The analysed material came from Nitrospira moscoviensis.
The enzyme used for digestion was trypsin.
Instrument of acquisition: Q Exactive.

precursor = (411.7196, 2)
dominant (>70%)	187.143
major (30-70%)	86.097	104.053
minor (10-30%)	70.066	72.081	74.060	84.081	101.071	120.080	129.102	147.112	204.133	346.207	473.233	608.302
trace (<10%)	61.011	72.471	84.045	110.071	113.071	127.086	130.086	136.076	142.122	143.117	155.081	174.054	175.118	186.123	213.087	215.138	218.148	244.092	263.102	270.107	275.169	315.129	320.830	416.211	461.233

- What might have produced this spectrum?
  TIFDAGAK [secure]

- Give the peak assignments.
  147.11 -> y1; 218.15 -> y2; 275.17 -> y3; 346.21 -> y4; 461.23 -> y5; 608.30 -> y6; 215.14 -> b2; 129.10 -> y1-18; 130.09 -> y1-17; 74.06 -> a1; 187.14 -> a2; 244.09 -> int(DAG); 263.10 -> int(FD); 315.13 -> int(DAGA); 84.08 -> imm K-17; 86.10 -> imm L/I; 120.08 -> imm F

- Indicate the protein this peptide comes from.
  Putative Nitrite oxidoreductase, beta subunit (NITMOv2_4027, A0A0K2GHK9), residues 112 to 119 (shared; other genes: 4).

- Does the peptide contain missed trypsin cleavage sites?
  Count: 0.

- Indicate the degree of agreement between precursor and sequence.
  Referenced to the computed m/z of 411.7214, the error is -4.5 ppm.